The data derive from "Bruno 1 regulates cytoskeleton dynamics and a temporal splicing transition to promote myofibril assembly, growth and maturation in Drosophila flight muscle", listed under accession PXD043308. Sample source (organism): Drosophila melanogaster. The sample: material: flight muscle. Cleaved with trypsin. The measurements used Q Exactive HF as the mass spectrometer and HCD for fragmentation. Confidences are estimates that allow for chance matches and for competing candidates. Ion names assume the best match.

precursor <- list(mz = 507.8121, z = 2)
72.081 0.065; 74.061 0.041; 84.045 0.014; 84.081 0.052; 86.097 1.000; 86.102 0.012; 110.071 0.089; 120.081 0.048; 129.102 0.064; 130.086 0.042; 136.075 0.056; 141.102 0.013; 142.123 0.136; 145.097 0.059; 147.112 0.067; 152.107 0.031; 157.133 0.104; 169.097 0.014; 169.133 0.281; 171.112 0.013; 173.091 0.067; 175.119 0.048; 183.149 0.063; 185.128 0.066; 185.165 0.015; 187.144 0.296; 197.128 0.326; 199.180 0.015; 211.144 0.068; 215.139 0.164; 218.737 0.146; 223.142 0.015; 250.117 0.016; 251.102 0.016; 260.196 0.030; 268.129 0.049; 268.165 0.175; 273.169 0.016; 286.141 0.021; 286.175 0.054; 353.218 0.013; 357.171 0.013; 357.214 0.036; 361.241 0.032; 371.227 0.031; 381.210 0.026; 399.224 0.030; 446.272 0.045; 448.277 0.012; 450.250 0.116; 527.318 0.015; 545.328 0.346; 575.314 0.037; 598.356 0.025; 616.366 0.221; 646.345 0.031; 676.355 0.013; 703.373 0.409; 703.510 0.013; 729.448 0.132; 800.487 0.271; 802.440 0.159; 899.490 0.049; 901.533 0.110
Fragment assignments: 147.112 is y1 +K | 260.196 is y2 +I | 361.241 is y3 +T | 448.277 is y4 +S | 545.328 is y5 +P | 273.169 is y5^2 | 616.366 is y6 +A | 729.448 is y7 +L | 800.487 is y8 +A | 901.533 is y9 +T | 215.139 is b2 +IT | 286.175 is b3 +A | 129.102 is y1-H2O | 130.086 is y1-NH3 | 527.318 is y5-H2O | 598.356 is y6-H2O | 197.128 is b2-H2O | 268.165 is b3-H2O | 187.144 is a2 | 141.102 is internal AP-CO | 145.097 is internal TA-CO | 157.133 is internal AL-CO | 169.097 is internal AP | 173.091 is internal TA | 185.128 is internal AL | 268.129 is internal PST-H2O | 286.141 is internal PST | 353.218 is internal ALAP | 357.214 is internal TALA | 399.224 is internal PSTI | 74.061 is imm. T | 84.081 is imm. K-NH3 | 86.097 is imm. L/I
Candidate: ITALAPSTIK
Assignment confidence: 0.99
Modified residues: none
Calculated mass: 1013.6121 Da
Precursor mass error: -2.4 ppm
Stretches of unproven order: none